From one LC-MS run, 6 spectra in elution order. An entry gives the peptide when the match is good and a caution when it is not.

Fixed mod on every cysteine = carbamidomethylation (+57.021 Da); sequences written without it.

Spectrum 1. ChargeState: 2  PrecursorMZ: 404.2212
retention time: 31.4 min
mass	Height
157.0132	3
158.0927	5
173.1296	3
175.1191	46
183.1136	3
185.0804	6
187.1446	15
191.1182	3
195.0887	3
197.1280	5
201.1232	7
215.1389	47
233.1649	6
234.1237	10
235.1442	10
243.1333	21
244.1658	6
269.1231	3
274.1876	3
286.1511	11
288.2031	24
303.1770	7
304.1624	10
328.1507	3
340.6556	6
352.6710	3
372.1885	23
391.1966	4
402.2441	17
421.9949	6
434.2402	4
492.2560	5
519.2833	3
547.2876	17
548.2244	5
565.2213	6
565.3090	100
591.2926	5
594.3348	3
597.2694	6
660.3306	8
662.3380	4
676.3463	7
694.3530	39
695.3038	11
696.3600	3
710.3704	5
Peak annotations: 175.1191 y1; 565.3090 y5; 694.3530 y6; 243.1333 b2; 158.0927 y1-17; 676.3463 y6-18; 372.1885 b3-18; 215.1389 a2; 391.1966 internal-FATA
Putative IDs:
  LEFATAR | 75%

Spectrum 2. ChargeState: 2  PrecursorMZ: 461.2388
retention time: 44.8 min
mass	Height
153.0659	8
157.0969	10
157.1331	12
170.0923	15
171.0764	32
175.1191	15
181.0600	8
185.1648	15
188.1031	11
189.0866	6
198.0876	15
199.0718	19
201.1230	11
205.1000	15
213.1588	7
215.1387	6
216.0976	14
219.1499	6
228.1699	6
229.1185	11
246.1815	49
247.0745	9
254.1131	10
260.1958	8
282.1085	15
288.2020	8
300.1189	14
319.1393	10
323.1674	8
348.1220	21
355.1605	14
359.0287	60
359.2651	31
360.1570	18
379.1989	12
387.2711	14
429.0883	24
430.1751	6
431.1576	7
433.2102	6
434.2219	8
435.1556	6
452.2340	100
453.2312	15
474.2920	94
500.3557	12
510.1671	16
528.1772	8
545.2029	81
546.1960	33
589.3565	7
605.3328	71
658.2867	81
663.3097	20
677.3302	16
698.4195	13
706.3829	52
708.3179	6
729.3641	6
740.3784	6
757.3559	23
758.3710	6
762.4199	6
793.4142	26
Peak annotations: 246.1815 y2; 359.2651 y3; 474.2920 y4; 605.3328 y5; 706.3829 y6; 793.4142 y7; 216.0976 b2; 228.1699 y2-18; 198.0876 b2-18; 199.0718 b2-17; 300.1189 b3-17; 430.1751 b4-18; 431.1576 b4-17; 545.2029 b5-18; 658.2867 b6-18; 757.3559 b7-18; 188.1031 a2; 452.2340 precursor-18(2+); 171.0764 internal-ST-18; 185.1648 internal-LV-28; 189.0866 internal-ST; 201.1230 internal-DL-28; 213.1588 internal-LV; 229.1185 internal-DL; 247.0745 internal-MD; 348.1220 internal-TMD; 360.1570 internal-MDL; 435.1556 internal-STMD
Putative IDs:
  QSTMDLVK | 99%
Formula: C38H68N10O14S; Calculated mass: 920.4637 Da; Stretches of unproven order: V7-K8

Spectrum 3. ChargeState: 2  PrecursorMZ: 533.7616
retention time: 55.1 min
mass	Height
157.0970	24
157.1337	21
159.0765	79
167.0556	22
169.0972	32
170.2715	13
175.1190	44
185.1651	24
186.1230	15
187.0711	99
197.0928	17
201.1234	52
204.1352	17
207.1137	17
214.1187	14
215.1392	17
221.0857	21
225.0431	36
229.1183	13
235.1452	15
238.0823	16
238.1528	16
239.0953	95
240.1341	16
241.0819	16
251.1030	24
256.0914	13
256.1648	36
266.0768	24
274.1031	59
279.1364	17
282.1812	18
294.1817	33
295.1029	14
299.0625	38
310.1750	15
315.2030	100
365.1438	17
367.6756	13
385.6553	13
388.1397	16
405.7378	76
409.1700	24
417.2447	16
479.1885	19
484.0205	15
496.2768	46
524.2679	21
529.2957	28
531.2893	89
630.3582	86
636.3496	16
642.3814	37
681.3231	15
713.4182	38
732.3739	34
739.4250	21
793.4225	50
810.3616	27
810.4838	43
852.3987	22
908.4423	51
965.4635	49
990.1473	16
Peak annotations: 175.1190 y1; 417.2447 y3; 531.2893 y4; 630.3582 y5; 793.4225 y6; 908.4423 y7; 965.4635 y8; 159.0765 b2; 274.1031 b3; 256.0914 b3-18
Putative IDs:
  TGDYVNLER | 99%
Formula: C45H71N13O17; Calculated mass: 1065.5091 Da; Stretches of unproven order: L7-E8

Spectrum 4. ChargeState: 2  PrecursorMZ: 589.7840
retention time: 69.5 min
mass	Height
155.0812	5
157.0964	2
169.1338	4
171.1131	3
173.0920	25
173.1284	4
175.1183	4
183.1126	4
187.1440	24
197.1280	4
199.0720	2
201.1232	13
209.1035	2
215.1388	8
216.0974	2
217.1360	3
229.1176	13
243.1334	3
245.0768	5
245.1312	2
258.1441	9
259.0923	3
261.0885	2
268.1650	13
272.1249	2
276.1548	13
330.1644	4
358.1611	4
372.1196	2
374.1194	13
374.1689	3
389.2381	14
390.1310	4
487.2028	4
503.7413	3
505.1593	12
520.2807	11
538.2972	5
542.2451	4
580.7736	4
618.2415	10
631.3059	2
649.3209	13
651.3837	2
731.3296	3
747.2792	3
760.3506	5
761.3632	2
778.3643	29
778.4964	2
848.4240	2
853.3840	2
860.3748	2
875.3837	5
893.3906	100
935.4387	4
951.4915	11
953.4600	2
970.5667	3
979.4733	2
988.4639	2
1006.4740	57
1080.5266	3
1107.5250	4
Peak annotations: 276.1548 y2; 389.2381 y3; 520.2807 y4; 649.3209 y5; 778.3643 y6; 893.3906 y7; 1006.4740 y8; 503.7413 y8(2+); 1107.5250 y9; 173.0920 b2; 258.1441 y2-18; 631.3059 y5-18; 760.3506 y6-18; 875.3837 y7-18; 988.4639 y8-18; 155.0812 b2-18; 268.1650 b3-18; 580.7736 precursor-18(2+); 187.1440 internal-TL-28; 197.1280 internal-TL-18; 201.1232 internal-LD-28; 215.1388 internal-TL; 217.1360 internal-MI-28; 229.1176 internal-LD; 243.1334 internal-IE; 245.0768 internal-DE; 245.1312 internal-MI; 259.0923 internal-EE; 261.0885 internal-EM; 330.1644 internal-TLD; 358.1611 internal-LDE; 372.1196 internal-EEM-18; 374.1194 internal-DEE; 390.1310 internal-EEM; 487.2028 internal-LDEE; 505.1593 internal-DEEM
Putative IDs:
  ATLDEEMIEK | 99%
Formula: C49H83N11O20S; Calculated mass: 1177.5537 Da; Stretches of unproven order: E9-K10

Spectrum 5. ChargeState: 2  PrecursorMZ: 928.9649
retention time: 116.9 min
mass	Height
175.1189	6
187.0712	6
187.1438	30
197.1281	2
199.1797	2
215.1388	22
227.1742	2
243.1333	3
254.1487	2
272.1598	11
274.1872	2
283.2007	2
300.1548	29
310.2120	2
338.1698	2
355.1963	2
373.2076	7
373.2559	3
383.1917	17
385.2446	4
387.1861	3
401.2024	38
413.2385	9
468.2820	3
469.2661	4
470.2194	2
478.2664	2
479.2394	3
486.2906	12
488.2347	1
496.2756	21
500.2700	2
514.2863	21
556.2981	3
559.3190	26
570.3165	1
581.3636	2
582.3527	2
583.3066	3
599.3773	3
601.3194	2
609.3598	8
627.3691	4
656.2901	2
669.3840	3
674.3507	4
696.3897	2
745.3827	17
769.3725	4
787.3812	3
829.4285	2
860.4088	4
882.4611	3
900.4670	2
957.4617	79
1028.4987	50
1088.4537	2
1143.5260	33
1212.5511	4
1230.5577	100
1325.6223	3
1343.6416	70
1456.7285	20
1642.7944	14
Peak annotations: 175.1189 y1; 274.1872 y2; 373.2559 y3; 559.3190 y5; 674.3507 y6; 745.3827 y7; 860.4088 y8; 957.4617 y9; 479.2394 y9(2+); 1028.4987 y10; 1143.5260 y11; 1230.5577 y12; 1343.6416 y13; 1456.7285 y14; 1642.7944 y16; 215.1388 b2; 272.1598 b3; 401.2024 b4; 514.2863 b5; 627.3691 b6; 829.4285 b8; 900.4670 b9; 1212.5511 y12-18; 1325.6223 y13-18; 197.1281 b2-18; 254.1487 b3-18; 383.1917 b4-18; 496.2756 b5-18; 609.3598 b6-18; 696.3897 b7-18; 882.4611 b9-18; 187.1438 a2; 373.2076 a4; 486.2906 a5; 599.3773 a6; 187.0712 internal-GE; 199.1797 internal-II-28; 227.1742 internal-II; 243.1333 internal-EI; 300.1548 internal-IGE; 387.1861 internal-ISDA; 413.2385 internal-IGEI
Putative IDs:
  TIGEIISDAPDADGEVVR | 99%
Formula: C78H129N21O31; Calculated mass: 1855.9163 Da; Stretches of unproven order: T1-I2, G14-E15

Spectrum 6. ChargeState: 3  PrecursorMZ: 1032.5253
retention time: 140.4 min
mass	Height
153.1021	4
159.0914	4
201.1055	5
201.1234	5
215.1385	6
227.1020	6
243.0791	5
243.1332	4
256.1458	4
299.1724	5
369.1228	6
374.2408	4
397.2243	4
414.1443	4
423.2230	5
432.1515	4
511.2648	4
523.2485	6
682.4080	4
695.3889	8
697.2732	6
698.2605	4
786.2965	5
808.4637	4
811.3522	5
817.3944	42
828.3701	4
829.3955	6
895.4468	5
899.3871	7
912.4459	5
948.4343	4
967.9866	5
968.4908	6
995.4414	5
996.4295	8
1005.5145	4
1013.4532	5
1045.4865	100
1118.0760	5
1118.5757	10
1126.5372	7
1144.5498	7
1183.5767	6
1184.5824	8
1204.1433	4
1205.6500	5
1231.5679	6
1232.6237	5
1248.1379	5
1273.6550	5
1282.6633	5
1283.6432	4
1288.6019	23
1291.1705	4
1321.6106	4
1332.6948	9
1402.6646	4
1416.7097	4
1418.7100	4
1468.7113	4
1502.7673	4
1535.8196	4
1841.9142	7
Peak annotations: 817.3944 y7; 948.4343 y8; 1045.4865 y9; 523.2485 y9(2+); 1144.5498 y10; 1231.5679 y11; 1288.6019 y12; 1502.7673 y14; 1841.9142 y17; 1332.6948 y24(2+); 432.1515 b4; 828.3701 b7; 1013.4532 b9; 1126.5372 b10; 912.4459 y17-18(2+); 243.0791 b2-18; 414.1443 b4-18; 697.2732 b6-18; 698.2605 b6-17; 811.3522 b7-17; 995.4414 b9-18; 996.4295 b9-17; 967.9866 b18-17(2+); 215.1385 internal-LT; 227.1020 internal-PE; 243.1332 internal-EL; 299.1724 internal-LNA; 397.2243 internal-PWL; 511.2648 internal-NPWL; 695.3889 internal-PWLNAI; 159.0914 immonium W; 968.4908 b18-17(2+) iso1
Putative IDs:
  EMGNPWLNAIKPELTIGSVPMPSDEEIK | 90%
Formula: C137H219N33O44S2; Calculated mass: 3094.5355 Da; Stretches of unproven order: E1-N4, P5-L7, N8-A9, P12-L14, T15-I16, P22-K28

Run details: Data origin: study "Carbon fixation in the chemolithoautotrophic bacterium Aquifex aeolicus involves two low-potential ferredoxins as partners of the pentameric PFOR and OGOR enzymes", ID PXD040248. Material from Aquifex aeolicus was analysed. The sample: strain: VF5; material: cells; medium: SME mineral medium with thiosulfate under H2/CO2; time: late exponential phase; extract: total protein extract (5% SDS), S-Trap digestion. Digestion was done with trypsin. The spectra come from Q Exactive, and fragmentation was by HCD.